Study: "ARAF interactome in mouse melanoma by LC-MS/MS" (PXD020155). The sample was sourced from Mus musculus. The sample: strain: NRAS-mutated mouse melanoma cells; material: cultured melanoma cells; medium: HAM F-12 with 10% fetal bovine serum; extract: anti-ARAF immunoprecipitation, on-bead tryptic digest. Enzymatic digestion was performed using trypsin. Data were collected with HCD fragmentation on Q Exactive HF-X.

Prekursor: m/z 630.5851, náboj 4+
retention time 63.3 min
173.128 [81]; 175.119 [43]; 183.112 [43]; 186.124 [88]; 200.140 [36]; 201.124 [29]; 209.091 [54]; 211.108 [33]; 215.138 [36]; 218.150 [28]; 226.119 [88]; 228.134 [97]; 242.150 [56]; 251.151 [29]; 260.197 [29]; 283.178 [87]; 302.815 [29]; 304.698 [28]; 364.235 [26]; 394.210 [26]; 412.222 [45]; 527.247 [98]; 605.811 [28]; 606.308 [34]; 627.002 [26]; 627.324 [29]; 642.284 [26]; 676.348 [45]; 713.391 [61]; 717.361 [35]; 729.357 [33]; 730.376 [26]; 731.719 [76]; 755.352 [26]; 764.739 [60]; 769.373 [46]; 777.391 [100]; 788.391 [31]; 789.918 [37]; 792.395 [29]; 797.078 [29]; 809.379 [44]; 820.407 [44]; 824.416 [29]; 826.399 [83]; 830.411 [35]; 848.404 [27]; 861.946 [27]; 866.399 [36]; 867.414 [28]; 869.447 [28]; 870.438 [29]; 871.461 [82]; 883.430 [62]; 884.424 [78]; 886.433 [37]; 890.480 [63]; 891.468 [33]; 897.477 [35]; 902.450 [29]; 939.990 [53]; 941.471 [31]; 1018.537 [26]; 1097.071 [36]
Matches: {"LNVGGSLHYTTLRTLTGQDTMLK": "90%"}
Mods: none; Elemental formula: C109H183N31O35S; Calculated mass: 2518.3214 Da; Intensity explained: 21%; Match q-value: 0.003; Taxon: Mus musculus; Order not fixed by the main ion series: L1-N2, G4-L7, Y9-T16, G17-M21, L22-K23
Explained peaks:
b2 228.134
y15^2 871.461
y20^3 731.719
y21^3 764.739
y16^2 939.990
y20^2 1097.071
a2 200.140
y6-18 717.361
b2-17 211.108
y7 792.395
y2 260.197
y16^3 627.002